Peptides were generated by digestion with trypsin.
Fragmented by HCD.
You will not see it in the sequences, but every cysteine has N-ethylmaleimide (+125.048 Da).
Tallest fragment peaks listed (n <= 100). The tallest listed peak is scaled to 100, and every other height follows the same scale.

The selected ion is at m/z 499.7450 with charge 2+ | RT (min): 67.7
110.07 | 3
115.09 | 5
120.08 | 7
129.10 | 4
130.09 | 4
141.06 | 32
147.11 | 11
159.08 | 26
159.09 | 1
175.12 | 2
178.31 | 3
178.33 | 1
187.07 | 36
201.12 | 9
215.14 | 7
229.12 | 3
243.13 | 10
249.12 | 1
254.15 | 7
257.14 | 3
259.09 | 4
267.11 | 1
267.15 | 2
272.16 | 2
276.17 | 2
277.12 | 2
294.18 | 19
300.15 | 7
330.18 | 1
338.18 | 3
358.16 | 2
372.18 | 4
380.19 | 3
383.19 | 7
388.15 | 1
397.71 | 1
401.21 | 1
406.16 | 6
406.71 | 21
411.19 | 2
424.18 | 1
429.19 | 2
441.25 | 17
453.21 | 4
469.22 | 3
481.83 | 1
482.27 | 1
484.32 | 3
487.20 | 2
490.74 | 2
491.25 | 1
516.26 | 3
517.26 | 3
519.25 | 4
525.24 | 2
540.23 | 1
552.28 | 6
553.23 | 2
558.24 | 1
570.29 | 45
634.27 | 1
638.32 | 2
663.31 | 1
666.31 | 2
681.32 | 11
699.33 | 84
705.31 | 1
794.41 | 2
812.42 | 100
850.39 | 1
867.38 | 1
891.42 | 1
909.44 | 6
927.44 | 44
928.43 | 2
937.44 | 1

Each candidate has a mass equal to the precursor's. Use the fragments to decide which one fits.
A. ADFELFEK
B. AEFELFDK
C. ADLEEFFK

Answer: C
b and y ion matches: 5 for A, 2 for B and 13 for C.

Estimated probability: 99%
Peak identities: y6 812.42; y5 699.33; y4 570.29; y7 927.44; b2 187.07; a2 159.08; y6 2+ 406.71; y2 294.18; y3 441.25; y5-H2O 681.32; y1 147.11; int(LE) 243.13; int(DL-CO) 201.12; b3 300.15; imm F 120.08; int(LE-CO) 215.14; y4-H2O 552.28; y7-H2O 909.44; int(EEF) 406.16; int(LEE) 372.18; y1-H2O 129.10; y1-NH3 130.09; int(LEEF) 519.25; int(EE) 259.09; int(DL) 229.12; b4-H2O 411.19; b4 429.19; int(EF) 277.12; prec-H2O 2+ 490.74; a3 272.16; int(DLE) 358.16; y2-H2O 276.17; y6-H2O 794.41; int(DLEE) 487.20; int(EEFF) 553.23; int(EF-CO) 249.12; b6 705.31; b5-H2O 540.23; int(EFF) 424.18; y6-H2O 2+ 397.71; a4 401.21; b5 558.24